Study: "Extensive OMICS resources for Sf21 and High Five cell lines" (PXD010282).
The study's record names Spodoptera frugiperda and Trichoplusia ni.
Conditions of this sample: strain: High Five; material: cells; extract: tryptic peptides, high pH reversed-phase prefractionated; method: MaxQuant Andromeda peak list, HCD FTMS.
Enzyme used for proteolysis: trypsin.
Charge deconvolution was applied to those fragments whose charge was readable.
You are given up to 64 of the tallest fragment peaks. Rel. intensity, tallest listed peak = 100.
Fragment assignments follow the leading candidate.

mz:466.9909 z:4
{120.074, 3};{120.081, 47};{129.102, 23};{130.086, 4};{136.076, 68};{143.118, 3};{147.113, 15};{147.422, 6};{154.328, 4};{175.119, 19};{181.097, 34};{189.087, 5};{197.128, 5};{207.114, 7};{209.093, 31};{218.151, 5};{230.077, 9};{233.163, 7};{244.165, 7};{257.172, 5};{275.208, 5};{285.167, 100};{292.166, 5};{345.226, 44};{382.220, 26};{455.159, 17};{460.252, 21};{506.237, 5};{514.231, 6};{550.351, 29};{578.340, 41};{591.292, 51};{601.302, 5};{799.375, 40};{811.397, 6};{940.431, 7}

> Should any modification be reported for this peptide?
No, none to report.

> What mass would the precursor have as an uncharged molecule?
The m/z less the proton mass (1.00728), all multiplied by 4, is 1863.934 Da.

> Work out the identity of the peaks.
147.113 y1 | 275.208 y2 | 940.431 y7 | 514.231 y8²⁺ | 285.167 b3 | 382.220 b4 | 578.340 b6 | 129.102 y1-H2O | 130.086 y1-NH3 | 257.172 a3 | 197.128 int. PV | 292.166 int. YK | 120.081 immonium F | 136.076 immonium Y

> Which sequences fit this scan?
RGAPPVLFSEDEEYKK, 99%

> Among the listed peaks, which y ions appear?
y1, y2, y7 and y8.

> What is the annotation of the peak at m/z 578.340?
m/z: 578.340 | Ion: b6 | Description: the first 6 residues (RGAPPV), charge 1+